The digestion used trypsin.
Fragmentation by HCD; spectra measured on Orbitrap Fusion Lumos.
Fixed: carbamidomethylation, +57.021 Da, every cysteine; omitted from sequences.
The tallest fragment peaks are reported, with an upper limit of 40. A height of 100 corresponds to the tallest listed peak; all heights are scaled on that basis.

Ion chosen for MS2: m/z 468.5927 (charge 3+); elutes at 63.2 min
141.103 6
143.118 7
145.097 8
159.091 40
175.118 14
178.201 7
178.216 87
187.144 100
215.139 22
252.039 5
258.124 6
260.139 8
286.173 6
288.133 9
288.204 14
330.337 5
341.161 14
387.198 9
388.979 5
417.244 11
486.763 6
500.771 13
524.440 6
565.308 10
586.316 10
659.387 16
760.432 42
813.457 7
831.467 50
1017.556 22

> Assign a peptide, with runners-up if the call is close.
TLATWATK(+114.04)ELR
Confidence: almost certain

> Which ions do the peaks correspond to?
a2 = 187.144, y6 = 831.467, y5 = 760.432, immonium W = 159.091, b2 = 215.139, y7 = 1017.556, y4 = 659.387, y2 = 288.204, y1 = 175.118, y7-NH3++ = 500.771, y3 = 417.244, y9-H2O++ = 586.316, TW internal = 288.133, TW-CO internal = 260.139, y6-H2O = 813.457, WA internal = 258.124, b3 = 286.173

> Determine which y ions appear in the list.
y1, y2, y3, y4, y5, y6 and y7.

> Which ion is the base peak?
m/z 187.144: a2, the first 2 residues (TL), charge 1+, minus CO.